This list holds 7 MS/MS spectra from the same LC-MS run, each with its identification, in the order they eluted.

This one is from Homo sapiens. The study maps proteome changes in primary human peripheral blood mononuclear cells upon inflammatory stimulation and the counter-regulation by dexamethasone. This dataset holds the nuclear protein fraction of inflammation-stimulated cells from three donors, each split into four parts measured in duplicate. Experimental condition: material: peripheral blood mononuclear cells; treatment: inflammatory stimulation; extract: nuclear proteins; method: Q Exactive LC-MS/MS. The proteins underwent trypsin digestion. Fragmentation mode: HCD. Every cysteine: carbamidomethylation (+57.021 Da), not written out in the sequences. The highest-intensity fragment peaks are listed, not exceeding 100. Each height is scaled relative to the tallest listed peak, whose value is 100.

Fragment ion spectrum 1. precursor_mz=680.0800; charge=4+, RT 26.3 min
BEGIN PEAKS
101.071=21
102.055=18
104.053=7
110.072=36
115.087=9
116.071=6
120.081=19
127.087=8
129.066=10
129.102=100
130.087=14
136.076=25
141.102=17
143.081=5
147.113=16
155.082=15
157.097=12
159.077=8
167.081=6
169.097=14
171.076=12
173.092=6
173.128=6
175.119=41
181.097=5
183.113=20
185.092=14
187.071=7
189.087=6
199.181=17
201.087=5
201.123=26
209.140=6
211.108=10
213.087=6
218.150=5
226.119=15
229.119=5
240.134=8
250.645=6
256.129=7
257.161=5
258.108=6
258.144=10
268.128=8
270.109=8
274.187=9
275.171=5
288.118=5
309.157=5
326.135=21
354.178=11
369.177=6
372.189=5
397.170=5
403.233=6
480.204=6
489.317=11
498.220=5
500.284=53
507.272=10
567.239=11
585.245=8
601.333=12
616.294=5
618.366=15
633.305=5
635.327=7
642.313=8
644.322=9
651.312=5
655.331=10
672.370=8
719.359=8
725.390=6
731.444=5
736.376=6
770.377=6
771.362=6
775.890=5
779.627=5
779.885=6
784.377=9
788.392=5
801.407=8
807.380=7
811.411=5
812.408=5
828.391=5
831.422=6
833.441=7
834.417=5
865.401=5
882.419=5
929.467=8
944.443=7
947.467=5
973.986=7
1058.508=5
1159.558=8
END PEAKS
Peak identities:
147.11 y1 +K
275.17 y2 +Q
403.23 y4 +GA
500.28 y5 +P
250.65 y5^2+
601.33 y6 +T
672.37 y7 +A
801.41 y8 +E
929.47 y10 +GA
1058.51 y11 +E
1159.56 y12 +T
831.42 y17^2+
973.99 y20^2+ +PST
229.12 b2 +EV
779.89 b16^2+
129.10 y1-H2O
130.09 y1-NH3
257.16 y2-H2O
258.14 y2-NH3
784.38 y8-NH3
635.33 y13-H2O^2+
211.11 b2-H2O
326.14 b3-H2O
397.17 b4-H2O
498.22 b5-H2O
102.06 a1
201.12 a2
226.12 int PGA
256.13 int SPA
258.11 int EGA
270.11 int DAT-H2O
288.12 int DAT
354.18 int PGAQ
101.07 immonium Q
Matches:
#1 EVDATSPAPSTSSTVKTEGAEATPGAQK (highly likely, 90%)
Mods: none; Precursor error: -4.8 ppm; Precursor neutral mass: 2716.291 Da; Residues the ladder does not order: E1-V2, D3-A8, P9-T11, S12-K16, G19-A20, G25-A26

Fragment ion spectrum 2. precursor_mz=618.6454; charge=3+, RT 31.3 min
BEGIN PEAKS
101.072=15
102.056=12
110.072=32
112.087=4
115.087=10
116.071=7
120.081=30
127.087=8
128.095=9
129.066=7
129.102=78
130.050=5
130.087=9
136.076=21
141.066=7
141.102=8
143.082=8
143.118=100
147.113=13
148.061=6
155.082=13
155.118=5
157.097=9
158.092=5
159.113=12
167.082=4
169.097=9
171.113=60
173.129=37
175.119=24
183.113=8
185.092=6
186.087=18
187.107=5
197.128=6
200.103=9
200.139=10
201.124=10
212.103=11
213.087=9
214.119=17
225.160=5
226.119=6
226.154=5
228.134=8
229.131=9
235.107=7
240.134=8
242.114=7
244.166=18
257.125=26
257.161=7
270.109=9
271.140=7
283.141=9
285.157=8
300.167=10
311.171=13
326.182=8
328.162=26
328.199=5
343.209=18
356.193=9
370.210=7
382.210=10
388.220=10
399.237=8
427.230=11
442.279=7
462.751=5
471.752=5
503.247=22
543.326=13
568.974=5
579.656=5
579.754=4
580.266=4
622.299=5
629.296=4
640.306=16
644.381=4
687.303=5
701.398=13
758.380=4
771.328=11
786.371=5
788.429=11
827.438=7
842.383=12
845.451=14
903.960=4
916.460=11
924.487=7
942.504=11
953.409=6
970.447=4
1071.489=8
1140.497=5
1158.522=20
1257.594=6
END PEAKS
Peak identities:
147.11 y1 +K
244.17 y2 +P
388.22 y4 +GS
503.25 y5 +N[+0.9840]
640.31 y6 +H
842.38 y8 +AM
970.45 y9 +Q
1071.49 y10 +T
1158.52 y11 +S
1257.59 y12 +V
629.30 y12^2+
171.11 b2 +AV
129.10 y1-H2O
130.09 y1-NH3
226.15 y2-H2O
157.10 y3-H2O^2+
370.21 y4-H2O
622.30 y6-H2O
953.41 y9-NH3
143.12 a2
186.09 int GGA
200.10 int GAA
214.12 int VGG
242.11 int GSP
257.13 int GGAA
271.14 int GAAA
285.16 int VGGA
101.07 immonium Q
110.07 immonium H
Matches:
#1 AVVGGAAAVSTQAMHN[+0.9840]GSPK (almost certain, 99%)
Mods: deamidation on N16; Precursor error: +2.3 ppm; Precursor neutral mass: 1852.914 Da; Residues the ladder does not order: A1-V2, V3-A8, A13-M14, G17-S18

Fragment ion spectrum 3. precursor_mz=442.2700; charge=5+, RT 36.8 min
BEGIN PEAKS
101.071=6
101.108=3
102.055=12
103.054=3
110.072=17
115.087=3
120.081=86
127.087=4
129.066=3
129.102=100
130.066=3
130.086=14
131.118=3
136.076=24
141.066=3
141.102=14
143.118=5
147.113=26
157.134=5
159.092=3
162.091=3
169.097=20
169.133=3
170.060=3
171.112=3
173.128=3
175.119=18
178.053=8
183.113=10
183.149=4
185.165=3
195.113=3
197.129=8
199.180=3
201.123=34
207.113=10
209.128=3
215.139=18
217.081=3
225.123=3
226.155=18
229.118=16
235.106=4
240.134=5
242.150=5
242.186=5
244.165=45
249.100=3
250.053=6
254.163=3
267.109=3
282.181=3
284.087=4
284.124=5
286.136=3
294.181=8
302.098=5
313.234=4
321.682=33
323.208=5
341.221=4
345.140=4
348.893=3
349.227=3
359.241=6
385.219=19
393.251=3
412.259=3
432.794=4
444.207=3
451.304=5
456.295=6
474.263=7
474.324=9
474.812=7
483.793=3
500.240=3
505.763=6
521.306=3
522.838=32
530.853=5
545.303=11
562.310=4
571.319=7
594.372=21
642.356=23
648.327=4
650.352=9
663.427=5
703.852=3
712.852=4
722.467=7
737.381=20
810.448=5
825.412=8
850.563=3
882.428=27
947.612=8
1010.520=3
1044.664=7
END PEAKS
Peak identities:
147.11 y1 +K
244.17 y2 +P
341.22 y3 +P
171.11 y3^2+
594.37 y5 +PR
722.47 y6 +K
850.56 y7 +K
947.61 y8 +P
1044.66 y9 +P
522.84 y9^2+
348.89 y9^3+
663.43 y12^2+ +PAI
229.12 b2 +LD
129.10 y1-H2O
130.09 y1-NH3
226.16 y2-H2O
323.21 y3-H2O
201.12 a2
282.18 int PAI
451.30 int PPKK
101.11 immonium K
349.23 y9^3+ M+1
Matches:
#1 LDLQ[+0.9840]KPSVPAIPPKKPRPPK (highly likely, 90%)
#2 LDLQKPSVPAIPPKKPRPPK as its M+1 isotope (less likely, 10%)
Mods: deamidation on Q4; Precursor error: -3.0 ppm; Precursor neutral mass: 2206.314 Da; Residues the ladder does not order: L1-D2, L3-V8, P9-I11, P16-R17

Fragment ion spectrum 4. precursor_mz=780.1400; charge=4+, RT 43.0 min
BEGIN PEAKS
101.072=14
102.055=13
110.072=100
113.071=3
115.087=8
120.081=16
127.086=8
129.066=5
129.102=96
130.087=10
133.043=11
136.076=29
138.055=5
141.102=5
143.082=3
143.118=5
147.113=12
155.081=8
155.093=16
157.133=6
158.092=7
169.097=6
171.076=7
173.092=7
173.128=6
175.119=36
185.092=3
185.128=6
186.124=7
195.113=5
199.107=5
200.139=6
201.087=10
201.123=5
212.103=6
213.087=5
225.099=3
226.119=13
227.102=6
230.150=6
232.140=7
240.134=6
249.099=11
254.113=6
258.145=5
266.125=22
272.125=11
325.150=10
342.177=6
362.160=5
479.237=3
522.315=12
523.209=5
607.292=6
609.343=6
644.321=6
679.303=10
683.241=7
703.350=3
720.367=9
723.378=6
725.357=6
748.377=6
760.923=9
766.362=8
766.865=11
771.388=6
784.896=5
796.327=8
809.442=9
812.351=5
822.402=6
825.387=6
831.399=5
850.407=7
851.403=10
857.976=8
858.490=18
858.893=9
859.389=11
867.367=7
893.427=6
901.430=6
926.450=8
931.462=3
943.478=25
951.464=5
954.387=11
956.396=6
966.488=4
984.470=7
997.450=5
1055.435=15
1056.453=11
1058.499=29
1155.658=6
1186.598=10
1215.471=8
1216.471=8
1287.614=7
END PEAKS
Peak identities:
175.12 y1 +R
522.32 y4 +PLH
609.34 y5 +S
723.38 y6 +N
943.48 y8 +YG
1058.50 y9 +D
1186.60 y10 +K
266.13 b2 +HQ
479.24 b4 +NV
607.29 b5 +Q
720.37 b6 +L
644.32 b11^2+
766.36 b13^2+ +ED
858.89 b15^2+ +QG
725.36 b19^3+
158.09 y1-NH3
926.45 y8-NH3
784.90 y14-NH3^2+
249.10 b2-NH3
362.16 b3-H2O
703.35 b6-NH3
850.41 b15-NH3^2+
342.18 int QNV
101.07 immonium Q
102.06 immonium E
110.07 immonium H
136.08 immonium Y
766.87 b13^2+ M+1
859.39 b15^2+ M+1
Matches:
#1 HQNVQLPREGQEDQGLTKDYGNSPLHR as its M+1 isotope (highly likely, 90%)
Mods: none; Precursor neutral mass: 3116.531 Da (M+1 peak); Residues the ladder does not order: H1-Q2, N3-V4, P7-Q11, E12-D13, Q14-G15, L16-T17, Y20-G21, P24-H26

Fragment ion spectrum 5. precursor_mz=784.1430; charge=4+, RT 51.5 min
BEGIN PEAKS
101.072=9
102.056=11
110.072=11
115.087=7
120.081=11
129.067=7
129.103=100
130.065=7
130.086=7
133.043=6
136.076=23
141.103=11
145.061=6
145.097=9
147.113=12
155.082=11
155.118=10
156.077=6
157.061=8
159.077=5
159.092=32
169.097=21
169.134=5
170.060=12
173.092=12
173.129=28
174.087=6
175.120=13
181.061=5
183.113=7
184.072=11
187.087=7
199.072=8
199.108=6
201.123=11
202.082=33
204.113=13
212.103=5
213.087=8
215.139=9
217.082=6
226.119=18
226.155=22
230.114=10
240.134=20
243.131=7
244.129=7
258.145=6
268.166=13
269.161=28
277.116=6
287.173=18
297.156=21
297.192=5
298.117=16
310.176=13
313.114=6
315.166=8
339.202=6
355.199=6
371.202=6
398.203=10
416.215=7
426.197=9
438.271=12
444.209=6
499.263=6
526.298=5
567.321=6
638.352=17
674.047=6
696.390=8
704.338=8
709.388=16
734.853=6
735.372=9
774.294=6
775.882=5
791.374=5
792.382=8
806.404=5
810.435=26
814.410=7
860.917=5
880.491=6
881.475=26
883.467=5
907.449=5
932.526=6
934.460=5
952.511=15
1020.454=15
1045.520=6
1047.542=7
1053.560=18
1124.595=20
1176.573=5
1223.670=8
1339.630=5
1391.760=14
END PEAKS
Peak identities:
147.11 y1 +K
310.18 y2 +Y
438.27 y3 +K
638.35 y5 +AE
709.39 y6 +A
355.20 y6^2+
810.44 y7 +T
881.48 y8 +A
952.51 y9 +A
1053.56 y10 +T
1124.60 y11 +A
1223.67 y12 +V
1391.76 y14 +PA
202.08 b3 +GGS
315.17 b4 +L
444.21 b5 +E
129.10 y1-H2O
130.09 y1-NH3
184.07 b3-H2O
297.16 b4-H2O
426.20 b5-H2O
1339.63 b28-H2O^2+
174.09 a3
287.17 a4
416.22 a5
226.12 int ATA-H2O
240.13 int GSL-H2O
244.13 int ATA
258.15 int GSL
268.17 int PAV
297.19 int PAK
339.20 int PAVA
398.20 int TQPA
526.30 int PAKTQ
101.07 immonium Q
102.06 immonium E
133.04 immonium C(cam)
136.08 immonium Y
Matches:
#1 GGSLESDGCPKEPAKTQPAVATAATAAEKYK (almost certain, 99%)
Mods: only the fixed ones; Precursor error: +1.0 ppm; Precursor neutral mass: 3132.543 Da; Residues the ladder does not order: G1-S3, S6-Q17, P18-A19, A27-E28

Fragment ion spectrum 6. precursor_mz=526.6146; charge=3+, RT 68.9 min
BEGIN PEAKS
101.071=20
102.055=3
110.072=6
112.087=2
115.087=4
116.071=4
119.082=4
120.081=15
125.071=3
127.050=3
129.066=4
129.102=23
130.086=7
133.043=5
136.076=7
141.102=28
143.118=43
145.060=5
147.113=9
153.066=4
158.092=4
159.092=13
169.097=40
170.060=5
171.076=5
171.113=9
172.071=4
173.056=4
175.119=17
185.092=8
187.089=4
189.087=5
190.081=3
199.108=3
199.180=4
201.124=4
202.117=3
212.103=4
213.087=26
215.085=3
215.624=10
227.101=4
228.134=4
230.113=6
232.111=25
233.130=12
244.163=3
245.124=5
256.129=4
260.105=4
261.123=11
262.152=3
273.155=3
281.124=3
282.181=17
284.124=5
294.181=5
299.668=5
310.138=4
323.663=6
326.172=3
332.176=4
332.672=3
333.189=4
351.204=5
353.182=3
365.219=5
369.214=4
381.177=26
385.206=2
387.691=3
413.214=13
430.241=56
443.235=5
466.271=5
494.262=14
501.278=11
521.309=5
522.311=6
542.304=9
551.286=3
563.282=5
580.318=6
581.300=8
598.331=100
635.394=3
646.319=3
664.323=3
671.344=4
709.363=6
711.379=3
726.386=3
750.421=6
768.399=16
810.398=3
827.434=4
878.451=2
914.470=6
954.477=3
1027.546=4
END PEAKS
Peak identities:
175.12 y1 +R
262.15 y2 +S
333.19 y3 +A
430.24 y4 +P
215.62 y4^2+
501.28 y5 +A
598.33 y6 +P
299.67 y6^2+
726.39 y7 +Q
827.43 y8 +T
914.47 y9 +S
1027.55 y10 +L
171.11 b2 +GL
551.29 b6
158.09 y1-NH3
245.12 y2-NH3
413.21 y4-NH3
580.32 y6-H2O
581.30 y6-NH3
709.36 y7-NH3
143.12 a2
256.13 int PAS
282.18 int PAL
284.12 int DPA
310.14 int PDP
326.17 int LPD
369.21 int PALS
381.18 int PDPA
494.26 int PDPAL
101.07 immonium Q
112.09 immonium R-NH3
Matches:
#1 GLPDPALSTQPAPASR (almost certain, 99%)
Mods: none; Precursor error: +0.7 ppm; Precursor neutral mass: 1576.822 Da; Residues the ladder does not order: G1-L2, P3-A6

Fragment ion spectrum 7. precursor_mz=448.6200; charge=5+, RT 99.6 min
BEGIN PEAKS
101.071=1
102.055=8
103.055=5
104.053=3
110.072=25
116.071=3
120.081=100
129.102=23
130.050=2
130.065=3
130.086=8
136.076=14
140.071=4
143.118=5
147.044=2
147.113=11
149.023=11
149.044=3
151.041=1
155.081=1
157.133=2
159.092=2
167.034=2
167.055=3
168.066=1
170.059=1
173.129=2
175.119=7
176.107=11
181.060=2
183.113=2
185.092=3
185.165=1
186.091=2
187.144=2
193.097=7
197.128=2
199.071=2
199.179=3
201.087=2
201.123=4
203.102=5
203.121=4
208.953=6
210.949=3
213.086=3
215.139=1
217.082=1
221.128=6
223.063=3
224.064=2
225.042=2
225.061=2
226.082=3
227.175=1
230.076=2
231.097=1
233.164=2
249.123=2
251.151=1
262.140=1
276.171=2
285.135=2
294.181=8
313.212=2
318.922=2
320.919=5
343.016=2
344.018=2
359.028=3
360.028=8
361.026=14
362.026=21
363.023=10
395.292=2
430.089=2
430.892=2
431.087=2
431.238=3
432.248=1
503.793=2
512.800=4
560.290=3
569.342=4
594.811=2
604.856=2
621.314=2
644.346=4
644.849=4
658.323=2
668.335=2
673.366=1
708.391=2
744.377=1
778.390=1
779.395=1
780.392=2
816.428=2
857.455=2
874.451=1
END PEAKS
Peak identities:
147.11 y1 +K
294.18 y2 +F
431.24 y3 +H
673.37 y5 +EL
594.81 y9^2+
644.35 y10^2+ +V
708.39 y11^2+ +K
816.43 y13^2+ +SE
621.31 y15^3+ +N[+0.9840]D
249.12 b2 +FT
129.10 y1-H2O
130.09 y1-NH3
276.17 y2-H2O
221.13 a2
102.06 immonium E
104.05 immonium M
110.07 immonium H
120.08 immonium F
644.85 y10^2+ M+1
Matches:
#1 FTEN[+0.9840]DSEKVDRLMELHFK (almost certain, 98%)
Mods: deamidation on N4; Precursor error: +0.4 ppm; Precursor neutral mass: 2238.064 Da; Residues the ladder does not order: F1-T2, N4-D5, S6-E7, D10-M13, E14-L15